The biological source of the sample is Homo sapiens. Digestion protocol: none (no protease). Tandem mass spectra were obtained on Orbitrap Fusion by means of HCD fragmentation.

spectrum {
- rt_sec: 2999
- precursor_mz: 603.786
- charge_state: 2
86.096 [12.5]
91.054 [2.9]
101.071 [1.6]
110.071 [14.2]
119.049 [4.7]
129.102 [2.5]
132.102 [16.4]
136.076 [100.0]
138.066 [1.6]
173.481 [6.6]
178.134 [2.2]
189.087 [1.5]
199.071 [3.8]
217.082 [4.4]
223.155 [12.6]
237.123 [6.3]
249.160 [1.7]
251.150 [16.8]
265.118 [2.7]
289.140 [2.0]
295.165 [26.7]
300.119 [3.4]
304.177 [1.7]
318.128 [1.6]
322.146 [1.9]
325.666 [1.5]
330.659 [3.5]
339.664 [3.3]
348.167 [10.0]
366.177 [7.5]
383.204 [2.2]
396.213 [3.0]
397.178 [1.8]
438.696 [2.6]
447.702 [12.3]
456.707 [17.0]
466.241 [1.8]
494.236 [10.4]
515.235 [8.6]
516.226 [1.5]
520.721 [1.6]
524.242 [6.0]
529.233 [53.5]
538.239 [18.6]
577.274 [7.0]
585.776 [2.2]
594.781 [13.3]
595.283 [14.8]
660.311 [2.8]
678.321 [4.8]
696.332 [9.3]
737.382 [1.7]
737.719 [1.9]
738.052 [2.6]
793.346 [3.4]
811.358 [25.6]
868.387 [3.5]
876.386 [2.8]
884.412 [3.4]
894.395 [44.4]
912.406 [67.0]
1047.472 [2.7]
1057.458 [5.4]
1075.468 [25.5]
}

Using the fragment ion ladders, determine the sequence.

From precursor m/z 603.786 and charge 2+, the neutral mass comes to 1205.557 Da.

y ladder from the C-terminus, baseline water + proton = 19.018:
y1 132.102: +113.084 = L/I
y2 295.165: +163.063 = Y
y3 396.213: +101.048 = T
Intact peptide (MH+) less the final y ion: 810.35 = an open gap

The b ions, taken from the N-terminus, build up from a proton (1.007):
b2 251.150: +250.143 = a gap that may be H + L/I (this step gives no order)
b3 366.177: +115.027 = D
b4 494.236: +128.059 = Q
b5 595.283: +101.047 = T
b6 696.332: +101.049 = T
b7 811.358: +115.026 = D
b8 912.406: +101.048 = T
b9 1075.468: +163.062 = Y
From the final b ion to the whole peptide (MH+ minus water): 113.09 = L/I

These singly charged ions give only part of the sequence: [gap 250.143]DQTTDTYL. I and L are not distinguished.

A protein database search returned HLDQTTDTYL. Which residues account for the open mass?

HL weighs 250.143, for the gap of 250.143.
Calculated mass 1205.556 Da; observed 1205.557 Da.

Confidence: 99%
Ion assignments:
86.096	immonium L/I
101.071	immonium Q
110.071	immonium H
132.102	y1
136.076	immonium Y
189.087	TD-CO internal
199.071	TD-H2O internal
217.082	TD internal
223.155	a2
237.123	TY-CO internal
251.150	b2
265.118	TY internal
289.140	b5-H2O++
295.165	y2
300.119	TTD-H2O internal
318.128	TTD internal
339.664	b6-H2O++
348.167	b3-H2O
366.177	b3
396.213	y3
397.178	b7-H2O++
447.702	b8-H2O++
456.707	b8++
466.241	a4
494.236	b4
529.233	b9-H2O++
538.239	b9++
577.274	b5-H2O
594.781	precursor-H2O++
595.283	b5
678.321	b6-H2O
696.332	b6
793.346	b7-H2O
811.358	b7
884.412	a8
894.395	b8-H2O
912.406	b8
1047.472	a9
1057.458	b9-H2O
1075.468	b9